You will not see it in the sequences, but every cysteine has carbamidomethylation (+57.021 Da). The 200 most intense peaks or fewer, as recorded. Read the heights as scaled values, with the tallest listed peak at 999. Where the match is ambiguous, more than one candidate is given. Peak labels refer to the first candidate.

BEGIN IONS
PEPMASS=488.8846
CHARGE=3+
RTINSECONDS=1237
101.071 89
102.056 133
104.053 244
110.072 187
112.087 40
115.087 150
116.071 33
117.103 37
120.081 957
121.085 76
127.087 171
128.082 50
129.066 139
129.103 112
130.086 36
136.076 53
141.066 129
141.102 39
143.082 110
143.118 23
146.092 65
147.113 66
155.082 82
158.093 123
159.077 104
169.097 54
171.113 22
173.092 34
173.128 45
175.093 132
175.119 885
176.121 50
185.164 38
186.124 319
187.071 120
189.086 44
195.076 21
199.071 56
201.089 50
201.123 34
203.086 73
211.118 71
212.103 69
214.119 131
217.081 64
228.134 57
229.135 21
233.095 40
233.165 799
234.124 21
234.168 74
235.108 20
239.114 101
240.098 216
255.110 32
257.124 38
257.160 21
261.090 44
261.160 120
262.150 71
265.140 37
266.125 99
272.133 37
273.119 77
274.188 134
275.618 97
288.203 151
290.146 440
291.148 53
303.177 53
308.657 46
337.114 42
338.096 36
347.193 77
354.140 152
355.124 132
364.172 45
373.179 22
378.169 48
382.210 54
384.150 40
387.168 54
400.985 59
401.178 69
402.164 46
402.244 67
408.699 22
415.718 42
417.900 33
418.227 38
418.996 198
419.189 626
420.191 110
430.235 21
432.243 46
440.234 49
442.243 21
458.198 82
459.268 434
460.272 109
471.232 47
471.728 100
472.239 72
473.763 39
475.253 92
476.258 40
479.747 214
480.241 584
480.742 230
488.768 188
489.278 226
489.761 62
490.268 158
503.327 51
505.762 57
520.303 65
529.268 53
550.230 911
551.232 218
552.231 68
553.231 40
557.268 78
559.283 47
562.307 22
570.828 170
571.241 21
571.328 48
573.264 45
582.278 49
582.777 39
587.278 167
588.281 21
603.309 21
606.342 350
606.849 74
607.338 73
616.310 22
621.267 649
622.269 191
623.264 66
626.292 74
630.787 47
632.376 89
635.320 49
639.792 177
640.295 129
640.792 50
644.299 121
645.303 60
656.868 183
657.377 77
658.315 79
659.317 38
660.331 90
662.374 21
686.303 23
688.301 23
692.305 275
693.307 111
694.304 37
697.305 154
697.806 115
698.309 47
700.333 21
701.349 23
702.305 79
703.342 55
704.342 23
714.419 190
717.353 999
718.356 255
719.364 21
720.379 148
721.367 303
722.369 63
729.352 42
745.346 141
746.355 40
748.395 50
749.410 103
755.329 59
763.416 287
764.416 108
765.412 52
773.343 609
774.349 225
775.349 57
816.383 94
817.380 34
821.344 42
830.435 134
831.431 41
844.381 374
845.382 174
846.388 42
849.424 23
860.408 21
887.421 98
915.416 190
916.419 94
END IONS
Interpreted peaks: 175.119 = y(1) +R, 290.146 = y(2) +D, 419.189 = y(3) +E, 550.230 = y(4) +M, 275.618 = y(4)²⁺, 621.267 = y(5) +A, 692.305 = y(6) +A, 821.344 = y(7) +E, 582.278 = y(10)²⁺ +RVS, 639.792 = y(11)²⁺ +D, 697.305 = y(12)²⁺ +D, 187.071 = b(2) +AD, 458.198 = b(4) +DR, 557.268 = b(5) +V, 644.299 = b(6) +S, 773.343 = b(7) +E, 844.381 = b(8) +A, 915.416 = b(9) +A, 158.093 = y(1)-NH3, 272.133 = y(2)-H2O, 273.119 = y(2)-NH3, 401.178 = y(3)-H2O, 402.164 = y(3)-NH3, 630.787 = y(11)-H2O²⁺, 688.301 = y(12)-H2O²⁺, 626.292 = b(6)-H2O, 755.329 = b(7)-H2O, 378.169 = b(7)-H2O²⁺, 159.077 = a(2), 616.310 = a(6), 745.346 = a(7), 816.383 = a(8), 887.421 = a(9), 102.056 = immonium E, 104.053 = immonium M, 112.087 = immonium R-NH3, 176.121 = y(1) iso1, 291.148 = y(2) iso1, 420.191 = y(3) iso1, 551.232 = y(4) iso1, 552.231 = y(4) iso2, 553.231 = y(4) iso3, 582.777 = y(10)²⁺ iso1, 622.269 = y(5) iso1, 640.295 = y(11)²⁺ iso1, 640.792 = y(11)²⁺ iso2, 645.303 = b(6) iso1, 693.307 = y(6) iso1, 694.304 = y(6) iso2, 697.806 = y(12)²⁺ iso1, 698.309 = y(12)²⁺ iso2, 746.355 = a(7) iso1, 774.349 = b(7) iso1, 775.349 = b(7) iso2, 817.380 = a(8) iso1, 845.382 = b(8) iso1, 846.388 = b(8) iso2, 916.419 = b(9) iso1
Shortlist:
  ADDRVSEAAMEDR	very strong
Molecular formula: C56H93N19O25S
Precursor error: +0.6 ppm
Matched intensity: 38%
Protein: Sulfate adenylyltransferase subunit 2 (cysD, Q0RNX9)
Location: 286-298
Species: Frankia alni
Order not fixed by the main ion series: none
Likely also present: FLGGQGAAEK [z=2] - 147.113 = y(1), 261.160 = b(2), 347.193 = y(3), 418.227 = y(4), 475.253 = y(5), 603.309 = y(6), 660.331 = y(7), 717.353 = y(8), 830.435 = y(9)

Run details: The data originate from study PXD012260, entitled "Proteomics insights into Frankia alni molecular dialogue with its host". Origin (species): Frankia alni ACN14a. Sample conditions: strain: ACN14a. Enzyme used for proteolysis: trypsin. Tandem mass spectra were obtained on Q Exactive.